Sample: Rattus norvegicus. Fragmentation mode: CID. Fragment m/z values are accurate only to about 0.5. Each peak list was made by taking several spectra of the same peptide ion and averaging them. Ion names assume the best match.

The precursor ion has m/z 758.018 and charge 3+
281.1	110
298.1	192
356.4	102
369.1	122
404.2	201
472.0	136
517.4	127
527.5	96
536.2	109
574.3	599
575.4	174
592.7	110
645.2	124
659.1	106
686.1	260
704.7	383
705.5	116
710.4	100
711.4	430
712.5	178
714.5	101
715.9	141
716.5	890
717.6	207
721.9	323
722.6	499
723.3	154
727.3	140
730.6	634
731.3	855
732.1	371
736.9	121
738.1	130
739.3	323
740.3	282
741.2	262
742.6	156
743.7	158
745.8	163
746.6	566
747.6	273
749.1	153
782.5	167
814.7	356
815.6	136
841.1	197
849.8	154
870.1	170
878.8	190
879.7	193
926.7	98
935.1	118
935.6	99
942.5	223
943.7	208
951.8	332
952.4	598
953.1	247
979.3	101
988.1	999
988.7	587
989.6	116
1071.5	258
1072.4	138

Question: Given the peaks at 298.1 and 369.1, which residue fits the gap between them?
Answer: Taking the difference yields 71.0, in agreement with alanine (A), residue mass 71.0.

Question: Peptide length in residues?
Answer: It has 19 residues.

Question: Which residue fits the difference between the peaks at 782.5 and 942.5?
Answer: The two peaks differ by 160.0; this matches cysteine (C) with carbamidomethylation, residue mass 160.0.

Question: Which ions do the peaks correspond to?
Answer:
988.1 y17^2
574.3 y6
952.4 y16^2
711.4 y7
704.7 y18^3
814.7 y14^2
686.1 y12^2
1071.5 y10
942.5 y9
404.2 y4
298.1 b2
878.8 y15^2 or b14^2
712.5 y7 M+1
575.4 y6 M+1
782.5 y8
745.8 b11^2
849.8 b13^2
1072.4 y10 M+1
472.0 y9^2
517.4 y5
645.2 b5
369.1 b3
935.1 b15^2
536.2 y10^2
356.4 y7^2

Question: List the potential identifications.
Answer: C(cam)HAFEKEWIEC(cam)AHGIGATR
P(correct): 99%

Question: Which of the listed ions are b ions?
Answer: b2, b3, b5, b11, b13 and b15.

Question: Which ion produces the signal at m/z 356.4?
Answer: The ion at m/z 356.4 is y7^2, corresponding to the last 7 residues (HGIGATR), charge 2+.

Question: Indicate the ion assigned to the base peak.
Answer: The peak at m/z 988.1 is the ion y17^2, which here means the last 17 residues (AFEKEWIECAHGIGATR), charge 2+.